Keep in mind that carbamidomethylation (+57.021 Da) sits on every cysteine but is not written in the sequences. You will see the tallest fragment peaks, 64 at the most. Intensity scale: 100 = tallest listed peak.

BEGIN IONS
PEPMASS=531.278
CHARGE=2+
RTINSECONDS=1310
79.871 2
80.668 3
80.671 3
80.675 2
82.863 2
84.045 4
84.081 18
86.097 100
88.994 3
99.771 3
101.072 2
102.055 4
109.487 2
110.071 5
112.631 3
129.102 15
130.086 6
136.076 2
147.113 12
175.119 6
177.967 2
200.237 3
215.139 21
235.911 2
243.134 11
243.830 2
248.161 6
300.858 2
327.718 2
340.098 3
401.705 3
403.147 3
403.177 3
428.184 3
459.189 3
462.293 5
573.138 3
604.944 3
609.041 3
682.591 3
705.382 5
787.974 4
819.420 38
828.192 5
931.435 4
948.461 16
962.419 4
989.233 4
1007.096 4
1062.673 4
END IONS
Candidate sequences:
1. IENDQTLTK (99%)
PTMs: none | Theoretical neutral mass: 1060.5401 Da | Explained intensity: 73% | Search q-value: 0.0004
Peak labels: 147.113 = y1, 248.161 = y2, 462.293 = y4, 705.382 = y6, 819.420 = y7, 948.461 = y8, 243.134 = b2, 129.102 = y1-H2O, 130.086 = y1-NH3, 401.705 = y7-NH3(2+), 931.435 = y8-NH3, 215.139 = a2, 84.045 = imm E-H2O, 84.081 = imm K-NH3, 86.097 = imm L/I, 101.072 = imm Q, 102.055 = imm E

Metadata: This one is from Schistosoma mansoni. Recorded for this sample: material: esophageal fragment; time: adult, 45 days after mouse infection. Digestion enzyme: trypsin.